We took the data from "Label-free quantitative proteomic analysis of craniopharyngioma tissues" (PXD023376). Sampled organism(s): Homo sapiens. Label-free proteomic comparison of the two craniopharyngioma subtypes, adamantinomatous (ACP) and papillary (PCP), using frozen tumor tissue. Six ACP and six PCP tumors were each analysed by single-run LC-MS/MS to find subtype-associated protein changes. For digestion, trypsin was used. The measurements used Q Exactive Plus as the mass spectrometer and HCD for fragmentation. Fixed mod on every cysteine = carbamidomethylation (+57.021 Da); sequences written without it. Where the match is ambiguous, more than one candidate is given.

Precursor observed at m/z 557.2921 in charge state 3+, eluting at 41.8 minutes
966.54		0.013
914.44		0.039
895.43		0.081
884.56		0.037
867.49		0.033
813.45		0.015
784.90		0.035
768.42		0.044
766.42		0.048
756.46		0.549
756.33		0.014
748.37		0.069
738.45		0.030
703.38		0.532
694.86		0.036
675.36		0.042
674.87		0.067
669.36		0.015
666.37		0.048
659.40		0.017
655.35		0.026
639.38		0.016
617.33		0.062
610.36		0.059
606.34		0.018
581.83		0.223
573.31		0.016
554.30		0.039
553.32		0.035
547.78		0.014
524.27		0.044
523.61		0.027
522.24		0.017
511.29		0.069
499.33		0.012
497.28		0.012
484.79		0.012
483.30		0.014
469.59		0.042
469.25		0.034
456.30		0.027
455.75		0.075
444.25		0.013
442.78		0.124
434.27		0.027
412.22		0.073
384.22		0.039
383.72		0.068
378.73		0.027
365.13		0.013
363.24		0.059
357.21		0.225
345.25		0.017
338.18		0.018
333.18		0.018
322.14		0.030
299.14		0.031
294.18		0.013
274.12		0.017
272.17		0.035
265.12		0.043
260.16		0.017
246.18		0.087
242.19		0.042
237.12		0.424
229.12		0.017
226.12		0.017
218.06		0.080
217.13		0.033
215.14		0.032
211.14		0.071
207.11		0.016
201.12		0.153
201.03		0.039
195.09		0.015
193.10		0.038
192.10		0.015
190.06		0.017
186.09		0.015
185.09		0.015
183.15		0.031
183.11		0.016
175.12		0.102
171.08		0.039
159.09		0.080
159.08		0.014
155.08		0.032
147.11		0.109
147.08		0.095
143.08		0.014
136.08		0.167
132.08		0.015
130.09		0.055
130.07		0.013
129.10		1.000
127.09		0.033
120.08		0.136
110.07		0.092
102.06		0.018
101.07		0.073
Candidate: TYGWGHNELRPIAR (99%)
Modifications: none; Formula: C75H112N24O20; Precursor mass error: +3.6 ppm; Bonds covered: 9 of 13; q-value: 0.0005; Protein match: Mannosyl-oligosaccharide 1,2-alpha-mannosidase IB (MAN1A2, O60476); Location: 197-210; Species: Homo sapiens; Neutral mass: 1668.854 Da; Order not fixed by the main ion series: N7-E8, L9-R10, P11-A13
Fragment assignments:
102.06 → imm(E)
110.07 → imm(H)
136.08 → imm(Y)
159.09 → imm(W)
175.12 → y(1)
237.12 → a(2)
265.12 → b(2)
322.14 → b(3)
363.24 → y(6)^2
456.30 → y(4)
469.25 → y(12)^3
469.59 → y(12)^3 M+1
484.79 → y(8)^2
523.61 → y(13)^3
553.32 → y(9)^2
573.31 → y(10)-NH3^2
581.83 → y(10)^2
674.87 → y(11)^2
694.86 → y(12)-NH3^2
703.38 → y(12)^2
748.37 → b(13)^2
784.90 → y(13)^2